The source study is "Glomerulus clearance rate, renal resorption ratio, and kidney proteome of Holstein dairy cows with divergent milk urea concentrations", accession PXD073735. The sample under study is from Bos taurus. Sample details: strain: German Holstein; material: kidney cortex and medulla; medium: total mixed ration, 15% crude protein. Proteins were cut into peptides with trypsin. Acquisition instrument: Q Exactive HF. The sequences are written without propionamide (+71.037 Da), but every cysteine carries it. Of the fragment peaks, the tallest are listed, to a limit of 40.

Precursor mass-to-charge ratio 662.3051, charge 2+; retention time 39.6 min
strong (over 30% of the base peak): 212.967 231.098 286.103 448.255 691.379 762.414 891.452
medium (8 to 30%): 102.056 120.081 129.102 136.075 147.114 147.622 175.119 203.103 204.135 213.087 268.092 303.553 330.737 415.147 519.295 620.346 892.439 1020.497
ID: DSTEEAATAPFGK (prob. 99%)
PTMs: none | Formula: C56H86N14O23 | Theoretical neutral mass: 1322.5990 Da | Precursor error: -2.6 ppm | Matched intensity: 75% | Backbone bonds with an ion: 9 of 12 | From protein: RAB3 GTPase activating non-catalytic protein subunit 2 (RAB3GAP2, A0AAA9T768) | Position in protein: 1239-1251 | Observed mass: 1322.596 Da
Fragment ions: y1 147.114; y2 204.135; y4 448.255; y5 519.295; y6 620.346; y7 691.379; y8 762.414; y9 891.452; y10 1020.497; y1-H2O 129.102; b3-H2O 286.103; b4-H2O 415.147; internal TE-CO 203.103; internal TE-H2O 213.087; internal TE 231.098; imm(E) 102.056; imm(F) 120.081